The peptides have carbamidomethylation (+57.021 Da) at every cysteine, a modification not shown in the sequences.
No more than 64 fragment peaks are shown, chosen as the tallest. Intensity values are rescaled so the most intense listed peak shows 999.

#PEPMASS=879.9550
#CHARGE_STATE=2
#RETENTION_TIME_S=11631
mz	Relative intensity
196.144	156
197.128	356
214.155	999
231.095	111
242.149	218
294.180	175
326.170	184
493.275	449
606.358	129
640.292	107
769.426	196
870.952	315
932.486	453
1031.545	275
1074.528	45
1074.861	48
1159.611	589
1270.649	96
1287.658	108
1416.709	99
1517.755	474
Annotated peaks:
y2 +FK 294.180
y4 +AQ 493.275
y5 +I 606.358
y6 +Y 769.426
y7 +Y 932.486
y8 +V 1031.545
y10 +GA 1159.611
y11 +Q 1287.658
y12 +E 1416.709
y13 +T 1517.755
b2 +QI 242.149
y11-NH3 1270.649
b3-NH3 326.170
b6-NH3 640.292
a2 214.155
precursor-H2O^2 870.952
int TE 231.095
Likeliest peptide: QITEQGAVYYIAQFK - 0.99
Modified residues: none | Formula: C82H123N19O24 | Calculated mass: 1757.8988 Da | Precursor error: -1.9 ppm | Share of listed intensity explained: 89% | Cleavages seen: 10 of 14 | From protein: DUF4426 domain-containing protein (PP_5099, Q88CT1) | Species: Pseudomonas putida | Neutral mass: 1757.895 Da | Residues the ladder does not order: Q1-I2, G6-A7, A12-Q13, F14-K15

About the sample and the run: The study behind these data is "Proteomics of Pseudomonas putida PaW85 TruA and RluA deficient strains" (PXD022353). Sample from Pseudomonas putida KT2440. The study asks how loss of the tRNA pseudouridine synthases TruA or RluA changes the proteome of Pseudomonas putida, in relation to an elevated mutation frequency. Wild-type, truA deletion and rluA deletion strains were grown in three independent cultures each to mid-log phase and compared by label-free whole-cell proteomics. Sample conditions: strain: PaW85 (KT2440 isogenic); material: whole cells; genotype: rluA deletion; medium: M9 glucose + casamino acids; time: mid-log phase. The digestion used trypsin. Analysis was carried out on LTQ Orbitrap XL.